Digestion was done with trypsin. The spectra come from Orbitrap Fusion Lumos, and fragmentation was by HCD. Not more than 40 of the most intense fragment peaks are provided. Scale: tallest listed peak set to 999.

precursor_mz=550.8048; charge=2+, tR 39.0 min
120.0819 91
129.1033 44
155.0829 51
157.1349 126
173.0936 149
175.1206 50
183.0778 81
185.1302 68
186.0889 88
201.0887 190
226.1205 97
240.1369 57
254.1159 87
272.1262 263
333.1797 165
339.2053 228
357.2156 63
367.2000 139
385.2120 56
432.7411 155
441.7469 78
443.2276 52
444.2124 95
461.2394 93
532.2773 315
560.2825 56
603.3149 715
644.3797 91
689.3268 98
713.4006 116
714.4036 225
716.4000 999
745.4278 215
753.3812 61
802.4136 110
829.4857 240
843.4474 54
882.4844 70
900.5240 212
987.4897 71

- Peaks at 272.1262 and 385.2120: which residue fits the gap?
  Here the gap is 113.0858, a match for leucine or isoleucine (L/I) with its residue mass of 113.0841.

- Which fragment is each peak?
  333.1797,y3
461.2394,y4
532.2773,y5
603.3149,y6
716.4000,y7
829.4857,y8
900.5240,y9
201.0887,b2
272.1262,b3
385.2120,b4
129.1033,y1-H2O
443.2276,y4-H2O
444.2124,y4-NH3
183.0778,b2-H2O
254.1159,b3-H2O
367.2000,b4-H2O
173.0936,a2
357.2156,a4
157.1349,int(AI-CO)
185.1302,int(AI)
186.0889,int(QG)

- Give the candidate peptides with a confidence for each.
  - EAAILAAQGEK, probability 99%

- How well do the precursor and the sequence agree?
  The calculated m/z is 550.8009, so the error is +7.0 ppm.

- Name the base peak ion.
  m/z 716.4000 corresponds to y7, i.e. the last 7 residues (LAAQGEK), charge 1+.

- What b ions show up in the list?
  b2, b3 and b4.